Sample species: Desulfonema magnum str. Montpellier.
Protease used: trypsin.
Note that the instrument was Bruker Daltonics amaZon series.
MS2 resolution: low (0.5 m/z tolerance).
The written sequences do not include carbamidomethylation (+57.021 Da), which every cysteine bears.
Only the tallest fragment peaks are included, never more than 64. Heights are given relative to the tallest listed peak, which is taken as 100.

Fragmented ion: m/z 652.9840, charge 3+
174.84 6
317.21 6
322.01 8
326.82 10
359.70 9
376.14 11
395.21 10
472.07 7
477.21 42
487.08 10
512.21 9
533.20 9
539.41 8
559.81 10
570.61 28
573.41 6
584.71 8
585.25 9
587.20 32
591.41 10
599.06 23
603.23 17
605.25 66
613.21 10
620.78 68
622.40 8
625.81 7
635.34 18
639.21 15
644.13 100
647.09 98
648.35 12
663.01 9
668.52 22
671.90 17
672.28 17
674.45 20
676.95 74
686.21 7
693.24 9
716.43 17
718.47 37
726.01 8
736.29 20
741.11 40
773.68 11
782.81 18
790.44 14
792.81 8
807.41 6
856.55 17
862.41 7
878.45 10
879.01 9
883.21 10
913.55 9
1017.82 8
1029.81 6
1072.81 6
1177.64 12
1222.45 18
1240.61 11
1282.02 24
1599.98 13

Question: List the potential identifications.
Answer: MNLQRPNANEAIQTSNR (prob. 99%)

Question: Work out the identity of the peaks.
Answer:
376.14	y_3
477.21	y_4
605.25	y_5
718.47	y_6
359.70	y_6++
395.21	y_7++
736.29	y_13++
856.55	y_15++
913.55	y_16++
487.08	b_4
322.01	b_5++
585.25	b_10++
620.78	b_11++
676.95	b_12++
741.11	b_13++
587.20	y_5-H2O
782.81	b_14-NH3++ or b_14-H2O++
647.09	precursor-H2O+++

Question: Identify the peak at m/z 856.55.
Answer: m/z 856.55 is labelled y_15++, which refers to the last 15 residues (LQRPNANEAIQTSNR), charge 2+.